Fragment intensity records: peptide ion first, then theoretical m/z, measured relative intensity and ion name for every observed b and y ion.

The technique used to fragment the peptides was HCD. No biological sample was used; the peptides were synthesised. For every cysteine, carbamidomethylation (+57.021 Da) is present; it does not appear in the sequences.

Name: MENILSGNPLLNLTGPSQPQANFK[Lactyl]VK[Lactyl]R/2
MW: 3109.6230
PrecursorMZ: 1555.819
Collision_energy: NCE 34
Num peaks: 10
175.119 48 y1
261.090 17 b2
375.133 47 b3
375.235 16 y2
488.217 23 b4
1006.568 19 y7
1231.679 100 y9
1543.823 43 y12
1600.844 49 y13
1701.892 29 y14

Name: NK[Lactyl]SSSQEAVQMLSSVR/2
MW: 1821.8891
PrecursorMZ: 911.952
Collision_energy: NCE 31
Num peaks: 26
175.119 57 y1
274.187 5 y2
315.166 100 b2
361.219 6 y3
402.198 24 b3
448.251 24 y4
489.230 3 b4
502.238 1 b9^2+
561.336 28 y5
566.267 5 b10^2+
631.788 2 b11^2+
688.330 1 b12^2+
692.376 9 y6
820.435 50 y7
833.364 1 b7
904.401 5 b8
919.503 26 y8
990.540 22 y9
1003.469 4 b9
1119.583 20 y10
1247.641 11 y11
1262.568 2 b11
1334.673 31 y12
1421.705 13 y13
1462.684 1 b13
1508.737 46 y14

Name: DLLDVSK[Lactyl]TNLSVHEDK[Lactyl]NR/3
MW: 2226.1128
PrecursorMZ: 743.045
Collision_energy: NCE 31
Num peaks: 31
175.119 24 y1
229.118 100 b2
289.162 2 y2
342.202 14 b3
435.707 1 y6^2+
457.229 15 b4
489.278 5 y3
528.757 1 y8^2+
585.299 10 y9^2+
604.305 16 y4
642.321 6 y10^2+
643.330 2 b6
679.364 1 b12^2+
692.844 22 y11^2+
733.348 3 y5
792.902 4 y12^2+
812.415 2 b14^2+
836.418 39 y13^2+
870.406 27 y6
885.953 12 y14^2+
943.466 39 y15^2+
944.494 1 b8
969.475 14 y7
1000.008 1 y16^2+
1056.507 11 y8
1056.550 1 y17^2+
1169.591 6 y9
1171.620 1 b10
1283.634 5 y10
1384.682 11 y11
1584.798 4 y12

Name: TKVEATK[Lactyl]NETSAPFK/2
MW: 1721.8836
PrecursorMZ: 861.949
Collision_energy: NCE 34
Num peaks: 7
147.113 32 y1
230.150 82 b2
294.181 56 y2
391.234 100 y3
1194.600 34 y10
1265.637 47 y11
1394.680 32 y12

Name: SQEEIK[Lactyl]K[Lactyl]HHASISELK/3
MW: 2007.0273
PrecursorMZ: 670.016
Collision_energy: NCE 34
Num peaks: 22
147.113 48 y1
216.098 100 b2
260.197 70 y2
295.181 6 y5^2+
345.140 31 b3
442.745 10 y8^2+
474.183 11 b4
476.271 18 y4
494.253 12 b7^2+
511.275 17 y9^2+
611.333 26 y10^2+
676.388 13 y6
710.347 7 b11^2+
711.391 65 y11^2+
747.425 24 y7
767.933 48 y12^2+
832.454 36 y13^2+
884.484 39 y8
896.976 71 y14^2+
1021.543 44 y9
1221.659 12 y10
1421.775 8 y11

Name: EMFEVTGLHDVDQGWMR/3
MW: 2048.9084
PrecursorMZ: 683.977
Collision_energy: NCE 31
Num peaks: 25
175.119 49 y1
246.623 2 y3^2+
261.090 41 b2
306.159 30 y2
339.163 10 y5^2+
408.159 17 b3
537.201 2 b4
549.260 14 y4
572.254 59 y9^2+
580.258 2 b10^2+
629.792 1 b11^2+
657.306 25 y11^2+
677.319 61 y5
707.830 99 y12^2+
757.364 55 y13^2+
792.346 34 y6
821.886 100 y14^2+
891.414 38 y7
895.420 78 y15^2+
1006.441 53 y8
1143.500 21 y9
1256.584 7 y10
1258.577 1 b11
1313.606 14 y11
1513.722 4 y13

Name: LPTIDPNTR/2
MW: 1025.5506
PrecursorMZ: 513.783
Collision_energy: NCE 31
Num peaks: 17
175.119 31 y1
211.144 17 b2
244.135 4 y4^2+
276.167 37 y2
301.648 2 y5^2+
390.210 2 y3
408.714 1 y7^2+
425.276 1 b4
457.241 99 y8^2+
487.262 100 y4
540.303 8 b5
602.289 42 y5
715.373 44 y6
751.398 2 b7
816.421 65 y7
852.446 1 b8
913.474 14 y8

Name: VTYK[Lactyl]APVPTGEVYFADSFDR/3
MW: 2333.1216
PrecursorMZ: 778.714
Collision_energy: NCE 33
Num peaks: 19
175.119 55 y1
201.123 12 b2
219.111 5 y3^2+
364.187 14 b3
437.214 5 y3
524.246 54 y4
564.303 17 b4
635.340 31 b5
639.273 34 y5
710.310 60 y6
732.393 11 b6
831.461 29 b7
857.379 77 y7
1020.442 100 y8
1119.510 26 y9
1215.626 12 b11
1305.575 14 y11
1406.622 9 y12
1503.675 11 y13

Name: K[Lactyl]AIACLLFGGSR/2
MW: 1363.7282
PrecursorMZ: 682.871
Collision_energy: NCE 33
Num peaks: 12
175.119 10 y1
262.151 3 y2
272.160 100 b2
319.172 5 y3
376.194 31 y4
385.245 87 b3
456.282 10 b4
523.262 44 y5
636.346 45 y6
749.430 38 y7
1164.619 2 y11
1190.624 3 b11

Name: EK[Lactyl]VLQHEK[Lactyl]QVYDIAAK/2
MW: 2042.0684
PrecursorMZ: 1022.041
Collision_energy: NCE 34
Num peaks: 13
147.113 90 y1
218.150 55 y2
289.187 61 y3
330.166 100 b2
402.271 47 y4
429.234 90 b3
517.298 33 y5
632.830 50 b9^2+
779.430 39 y7
936.479 47 b7
1136.595 29 b8
1264.653 58 b9
1373.706 31 y11

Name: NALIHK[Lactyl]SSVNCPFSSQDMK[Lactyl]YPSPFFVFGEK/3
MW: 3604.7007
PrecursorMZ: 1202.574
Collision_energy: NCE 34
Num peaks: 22
147.113 11 y1
186.087 7 b2
276.155 3 y2
299.171 11 b3
333.177 10 y3
412.255 4 b4
480.245 38 y4
549.314 15 b5
579.314 20 y5
726.382 20 y6
749.430 23 b6
836.462 16 b7
873.451 3 y7
923.495 10 b8
970.503 45 y8
1022.563 13 b9
1057.535 15 y9
1136.606 27 b10
1154.588 100 y10
1317.651 41 y11
1517.767 9 y12
1763.835 4 y14

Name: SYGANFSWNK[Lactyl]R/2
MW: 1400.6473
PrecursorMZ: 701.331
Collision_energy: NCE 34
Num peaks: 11
175.119 40 y1
251.103 21 b2
308.124 33 b3
375.235 7 y2
489.278 17 y3
675.357 23 y4
762.389 100 y5
909.458 44 y6
1023.501 33 y7
1094.538 13 y8
1151.559 51 y9